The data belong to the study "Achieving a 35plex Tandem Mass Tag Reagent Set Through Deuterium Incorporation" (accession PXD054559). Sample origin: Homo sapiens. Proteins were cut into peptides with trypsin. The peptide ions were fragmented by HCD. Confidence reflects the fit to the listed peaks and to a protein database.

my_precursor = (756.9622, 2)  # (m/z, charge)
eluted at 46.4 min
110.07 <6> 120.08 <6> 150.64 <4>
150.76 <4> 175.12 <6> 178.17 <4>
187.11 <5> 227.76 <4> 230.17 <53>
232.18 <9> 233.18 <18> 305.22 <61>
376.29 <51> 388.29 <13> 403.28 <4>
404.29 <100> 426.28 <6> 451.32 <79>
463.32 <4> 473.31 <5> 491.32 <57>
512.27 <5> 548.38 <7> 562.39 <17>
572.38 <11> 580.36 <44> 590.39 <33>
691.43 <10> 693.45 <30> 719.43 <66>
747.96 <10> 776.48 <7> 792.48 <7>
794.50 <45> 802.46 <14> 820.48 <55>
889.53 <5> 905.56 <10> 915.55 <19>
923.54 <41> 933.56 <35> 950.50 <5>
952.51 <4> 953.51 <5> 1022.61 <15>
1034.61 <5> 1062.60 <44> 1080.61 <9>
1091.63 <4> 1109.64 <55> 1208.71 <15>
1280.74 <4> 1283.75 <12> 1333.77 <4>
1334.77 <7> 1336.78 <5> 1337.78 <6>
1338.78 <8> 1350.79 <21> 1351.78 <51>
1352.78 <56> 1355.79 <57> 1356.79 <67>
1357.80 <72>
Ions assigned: 187.11 is int(SV), 305.22 is cleaved tag, 376.29 is a1, 404.29 is b1, 451.32 is y1, 463.32 is a2, 473.31 is b2-H2O, 491.32 is b2, 562.39 is a3, 572.38 is b3-H2O, 580.36 is y2, 590.39 is b3, 691.43 is a4, 693.45 is y3, 719.43 is b4, 747.96 is precursor-H2O 2+, 792.48 is a5, 794.50 is y4, 802.46 is b5-H2O, 820.48 is b5, 915.55 is b6-H2O, 923.54 is y5, 933.56 is b6, 1022.61 is y6, 1034.61 is a7, 1062.60 is b7, 1091.63 is y7-H2O, 1109.64 is y7
Leading candidate: (+304.21)-VSVETLEK(+304.21) (almost certain, 99%)
PTMs: a TMTpro tag on the N-terminus and a TMTpro tag on K8 | Monoisotopic mass: 1511.9056 Da | Explained intensity: 62% | Cleavages seen: 7 of 7 | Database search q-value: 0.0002 | Protein's organism: Homo sapiens | Observed mass: 1511.910 Da | Residues the ladder does not order: none